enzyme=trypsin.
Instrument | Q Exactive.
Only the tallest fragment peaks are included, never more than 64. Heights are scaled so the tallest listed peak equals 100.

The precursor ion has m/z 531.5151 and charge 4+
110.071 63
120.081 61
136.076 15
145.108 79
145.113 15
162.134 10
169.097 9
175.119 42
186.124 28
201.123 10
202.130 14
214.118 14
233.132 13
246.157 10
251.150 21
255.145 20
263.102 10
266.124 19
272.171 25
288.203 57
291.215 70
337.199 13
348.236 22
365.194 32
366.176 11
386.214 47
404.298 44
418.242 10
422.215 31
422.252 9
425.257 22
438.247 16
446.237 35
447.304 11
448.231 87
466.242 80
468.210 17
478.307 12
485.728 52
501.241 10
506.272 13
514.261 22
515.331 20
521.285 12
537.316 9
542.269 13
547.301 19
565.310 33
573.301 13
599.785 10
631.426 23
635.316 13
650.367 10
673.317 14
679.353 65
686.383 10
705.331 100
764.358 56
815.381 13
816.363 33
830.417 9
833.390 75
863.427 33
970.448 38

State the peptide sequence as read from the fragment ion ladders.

Taking the precursor at m/z 531.5151 with its charge of 4+, we get a neutral mass of 2122.031 Da.

The y ions, taken from the C-terminus, build up from water plus a proton (19.018):
y1 175.119: +156.101 = R
y2 272.171: +97.052 = P
y3 386.214: +114.043 = N
y4 501.241: +115.027 = D
y6 705.331: +204.090 = a gap that may be F + G (this step gives no order)
y7 833.390: +128.059 = Q
y8 970.448: +137.058 = H
Gap between the last y ion and the whole peptide (MH+): 1152.59 = an unread stretch

b ladder, read from the N-terminal end, beginning with a proton (1.007):
b1 202.130: +201.123 = G with the terminal +144.10
b2 365.194: +163.064 = Y
b3 466.242: +101.048 = T
b4 565.310: +99.068 = V
b5 679.353: +114.043 = N

Between the cleavages of b 679.353 and y 970.448, by the precursor mass: 474.24 = an unread stretch

Partial sequence: (+144.10)-GYTVN[474.24]HQ[204.090]DNPR.

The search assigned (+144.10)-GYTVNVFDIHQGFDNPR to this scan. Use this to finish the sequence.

- VFDI: calculated 474.248, observed 474.24
- GF: calculated 204.090, observed 204.090
The whole peptide comes to 2122.035 Da, against 2122.031 measured.

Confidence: confident, 99%
Peak identities: 110.071 [H immonium], 120.081 [F immonium], 136.076 [Y immonium], 145.108 [tag ion], 175.119 [y1], 186.124 [VN-CO internal], 201.123 [TV internal], 202.130 [b1], 214.118 [VN internal], 251.150 [IH internal], 255.145 [y2-NH3], 263.102 [FD internal], 266.124 [HQ internal], 272.171 [y2], 337.199 [a2], 365.194 [b2], 366.176 [DIH internal], 386.214 [y3], 438.247 [a3], 448.231 [b3-H2O], 466.242 [b3], 485.728 [y8^2], 501.241 [y4], 537.316 [a4], 542.269 [y9^2], 547.301 [b4-H2O], 565.310 [b4], 599.785 [y10^2], 673.317 [y11^2], 679.353 [b5], 705.331 [y6], 815.381 [y7-H2O], 816.363 [y7-NH3], 833.390 [y7], 970.448 [y8]